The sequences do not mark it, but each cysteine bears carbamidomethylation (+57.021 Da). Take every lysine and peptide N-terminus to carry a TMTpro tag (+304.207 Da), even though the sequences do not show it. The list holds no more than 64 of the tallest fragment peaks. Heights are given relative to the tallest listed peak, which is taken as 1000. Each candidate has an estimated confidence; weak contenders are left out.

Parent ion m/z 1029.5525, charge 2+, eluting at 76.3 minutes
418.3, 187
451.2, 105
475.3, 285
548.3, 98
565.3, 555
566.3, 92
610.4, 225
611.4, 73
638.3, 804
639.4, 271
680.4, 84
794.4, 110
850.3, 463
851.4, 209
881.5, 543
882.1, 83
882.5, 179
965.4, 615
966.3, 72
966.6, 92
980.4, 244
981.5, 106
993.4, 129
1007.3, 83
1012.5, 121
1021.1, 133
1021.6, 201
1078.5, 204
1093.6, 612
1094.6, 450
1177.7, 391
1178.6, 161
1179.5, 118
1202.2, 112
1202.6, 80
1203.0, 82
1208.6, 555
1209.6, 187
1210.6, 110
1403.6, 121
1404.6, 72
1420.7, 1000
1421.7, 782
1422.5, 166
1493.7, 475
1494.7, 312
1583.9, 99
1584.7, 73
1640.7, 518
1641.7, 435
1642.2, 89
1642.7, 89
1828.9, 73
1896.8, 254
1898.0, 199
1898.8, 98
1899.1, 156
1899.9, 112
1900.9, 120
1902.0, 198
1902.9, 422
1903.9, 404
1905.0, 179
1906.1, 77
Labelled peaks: 418.3: b1, 451.2: y1, 475.3: b2, 548.3: y2-NH3, 565.3: y2, 566.3: y2 iso1, 610.4: a3, 638.3: b3, 639.4: b3 iso1, 680.4: y3, 794.4: y4, 850.3: b5, 851.4: b5 iso1, 881.5: y5, 965.4: b6, 966.3: b6 iso1, 980.4: y6, 981.5: y6 iso1, 1078.5: b7, 1093.6: y7, 1094.6: y7 iso1, 1177.7: b8, 1178.6: b8 iso1, 1208.6: y8, 1209.6: y8 iso1, 1403.6: y10-NH3, 1404.6: y10-NH3 iso1, 1420.7: y10, 1421.7: y10 iso1, 1493.7: b11, 1494.7: b11 iso1, 1583.9: y11, 1584.7: y11 iso1, 1640.7: y12, 1641.7: y12 iso1
Possible identities:
1. IGYPDDIVSNDNK (99%)
Molecular formula: C78[13C]14H146N18[15N]4O30
Precursor error: -1.1 ppm
Share of listed intensity explained: 73%
Bond coverage: 11 of 12
Species: Macaca mulatta
Precursor neutral mass: 2057.090 Da
Residues the ladder does not order: P4-D5

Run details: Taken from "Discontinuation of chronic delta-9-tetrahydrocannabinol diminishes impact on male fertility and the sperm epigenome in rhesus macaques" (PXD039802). The sample material stems from Macaca mulatta. Recorded for this sample: run type: fraction series; material: seminal fluid; mixed conditions: pre-THC, moderate THC, heavy THC and post-discontinuation samples plus pooled reference. Proteolysis: trypsin. MS/MS acquired on Orbitrap Fusion. Fragment masses are of low resolution, good to about 0.5 m/z.